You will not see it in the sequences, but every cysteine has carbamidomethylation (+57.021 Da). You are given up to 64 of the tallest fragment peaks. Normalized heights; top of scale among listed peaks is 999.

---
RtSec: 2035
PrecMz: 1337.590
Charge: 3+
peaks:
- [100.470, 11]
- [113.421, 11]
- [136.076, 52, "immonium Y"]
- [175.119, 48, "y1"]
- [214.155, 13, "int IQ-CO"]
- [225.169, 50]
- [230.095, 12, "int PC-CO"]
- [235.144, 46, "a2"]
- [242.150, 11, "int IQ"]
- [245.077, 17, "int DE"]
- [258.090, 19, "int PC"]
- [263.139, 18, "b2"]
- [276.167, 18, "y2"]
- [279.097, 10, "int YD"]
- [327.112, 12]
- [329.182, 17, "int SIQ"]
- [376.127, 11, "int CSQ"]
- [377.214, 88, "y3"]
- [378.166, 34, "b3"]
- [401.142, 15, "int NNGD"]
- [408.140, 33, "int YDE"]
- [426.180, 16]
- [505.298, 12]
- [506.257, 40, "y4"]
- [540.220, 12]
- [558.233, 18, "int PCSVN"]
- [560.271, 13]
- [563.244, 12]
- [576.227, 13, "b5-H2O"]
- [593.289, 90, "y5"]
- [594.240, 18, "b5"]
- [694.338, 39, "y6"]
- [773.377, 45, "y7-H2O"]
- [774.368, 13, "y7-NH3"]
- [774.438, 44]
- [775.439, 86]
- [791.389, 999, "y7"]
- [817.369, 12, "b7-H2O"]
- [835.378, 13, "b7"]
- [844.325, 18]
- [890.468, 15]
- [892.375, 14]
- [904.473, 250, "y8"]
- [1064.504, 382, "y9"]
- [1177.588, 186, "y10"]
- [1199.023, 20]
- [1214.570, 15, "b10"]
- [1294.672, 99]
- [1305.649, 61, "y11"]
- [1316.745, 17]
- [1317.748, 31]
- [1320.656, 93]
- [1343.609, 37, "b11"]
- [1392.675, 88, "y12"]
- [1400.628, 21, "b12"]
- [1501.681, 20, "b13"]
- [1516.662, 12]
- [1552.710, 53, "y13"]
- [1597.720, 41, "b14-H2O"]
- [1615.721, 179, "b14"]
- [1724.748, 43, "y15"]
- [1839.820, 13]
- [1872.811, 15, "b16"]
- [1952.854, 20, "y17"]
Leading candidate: VYDESIQLEHEGTNPCSVNNGDCSQLCLPTSETTR - high, 99%
Modified residues: only the fixed ones
Calculated mass: 4009.7364 Da
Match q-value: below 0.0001
Observed mass: 4009.748 Da

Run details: The sample is from Mus musculus. Experimental condition: strain: NIH3T3; material: cell lysate; extract: biotinylated 20(S)-hydroxycholesterol probe pulldown. Digestion was done with trypsin. Fragmentation = HCD.